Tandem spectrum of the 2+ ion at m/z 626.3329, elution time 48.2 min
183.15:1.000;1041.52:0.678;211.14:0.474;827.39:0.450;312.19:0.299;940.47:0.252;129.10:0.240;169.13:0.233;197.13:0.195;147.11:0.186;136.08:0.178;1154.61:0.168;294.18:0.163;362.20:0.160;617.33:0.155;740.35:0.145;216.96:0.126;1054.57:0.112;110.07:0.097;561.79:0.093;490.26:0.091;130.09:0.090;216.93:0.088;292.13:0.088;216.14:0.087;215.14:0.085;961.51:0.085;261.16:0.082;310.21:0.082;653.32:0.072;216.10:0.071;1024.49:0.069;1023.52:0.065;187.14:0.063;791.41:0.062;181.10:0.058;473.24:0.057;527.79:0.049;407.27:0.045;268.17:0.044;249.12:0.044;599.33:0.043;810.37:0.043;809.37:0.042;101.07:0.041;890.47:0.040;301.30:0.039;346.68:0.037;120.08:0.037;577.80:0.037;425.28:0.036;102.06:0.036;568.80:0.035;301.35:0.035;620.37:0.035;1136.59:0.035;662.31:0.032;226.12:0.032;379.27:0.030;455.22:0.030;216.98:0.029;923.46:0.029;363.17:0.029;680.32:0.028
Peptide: PLTLSSYQTNK (confidence 99%)
PTMs: none
Molecular formula: C55H90N14O19
Theoretical neutral mass: 1250.6507 Da
Share of listed intensity explained: 77%
Backbone bonds with an ion: 10 of 10
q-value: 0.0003
Observed mass: 1250.651 Da
Residues whose order the peaks leave open: none
Annotated peaks: y1 147.11 | y2 261.16 | y3 362.20 | y4 490.26 | y5 653.32 | y6 740.35 | y7 827.39 | y8 940.47 | y9 1041.52 | y10 1154.61 | b2 211.14 | b3 312.19 | b4 425.28 | b6 599.33 | y1-18 129.10 | y1-17 130.09 | y4-17 473.24 | y7-18 809.37 | y9-18 1023.52 | y9-17 1024.49 | y10-18 1136.59 | y10-18^2+ 568.80 | b3-18 294.18 | b4-18 407.27 | a2 183.15 | parent-18^2+ 617.33 | int(LT-28) 187.14 | int(LT-18) 197.13 | int(LT) 215.14 | int(TN) 216.10 | int(YQ) 292.13 | imm(Q) 101.07 | imm(Y) 136.08 | y7-18 13C 810.37

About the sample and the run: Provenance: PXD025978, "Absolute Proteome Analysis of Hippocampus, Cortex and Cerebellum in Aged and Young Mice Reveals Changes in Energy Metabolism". Source organism: Mus musculus. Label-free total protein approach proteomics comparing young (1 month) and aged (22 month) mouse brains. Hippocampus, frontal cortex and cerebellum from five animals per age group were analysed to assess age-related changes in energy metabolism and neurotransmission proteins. Digestion protease: trypsin. Acquired on Q Exactive HF with HCD.